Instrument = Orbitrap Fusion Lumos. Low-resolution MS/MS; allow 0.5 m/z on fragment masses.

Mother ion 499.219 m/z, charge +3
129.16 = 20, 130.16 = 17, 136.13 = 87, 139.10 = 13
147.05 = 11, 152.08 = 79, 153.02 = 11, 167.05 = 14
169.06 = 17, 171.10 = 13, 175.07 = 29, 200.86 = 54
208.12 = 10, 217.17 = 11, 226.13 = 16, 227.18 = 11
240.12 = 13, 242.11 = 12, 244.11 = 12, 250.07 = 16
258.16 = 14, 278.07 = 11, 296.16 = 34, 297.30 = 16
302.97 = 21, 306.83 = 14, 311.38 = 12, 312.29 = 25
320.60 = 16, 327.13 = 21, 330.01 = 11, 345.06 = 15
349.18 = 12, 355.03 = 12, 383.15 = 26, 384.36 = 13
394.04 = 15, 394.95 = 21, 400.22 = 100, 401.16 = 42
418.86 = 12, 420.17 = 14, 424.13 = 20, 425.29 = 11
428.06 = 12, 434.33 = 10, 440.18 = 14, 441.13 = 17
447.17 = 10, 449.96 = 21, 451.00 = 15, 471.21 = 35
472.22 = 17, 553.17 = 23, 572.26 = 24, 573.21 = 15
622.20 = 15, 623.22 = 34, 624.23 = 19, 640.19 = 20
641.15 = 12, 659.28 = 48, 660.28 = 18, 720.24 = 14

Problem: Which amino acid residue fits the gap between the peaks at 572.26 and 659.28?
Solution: The gap amounts to 87.02; the matching residue is serine (S) at residue mass 87.03.

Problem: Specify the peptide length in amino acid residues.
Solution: Residue count: 13.

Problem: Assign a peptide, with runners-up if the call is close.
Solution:
1. S[Phospho]PEQESVSTAPQR - 0.99

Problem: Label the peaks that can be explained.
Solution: 152.08 y2++ | 167.05 b2-H3PO4 | 175.07 y1 | 200.86 y3++ | 296.16 b3-H3PO4 | 320.60 b6-H3PO4++ | 383.15 y3-NH3 | 394.04 b3 | 400.22 y3 | 424.13 b4-H3PO4 | 471.21 y4 | 553.17 b5-H3PO4 | 572.26 y5 | 640.19 b6-H3PO4 | 659.28 y6 | 660.28 y6 isotope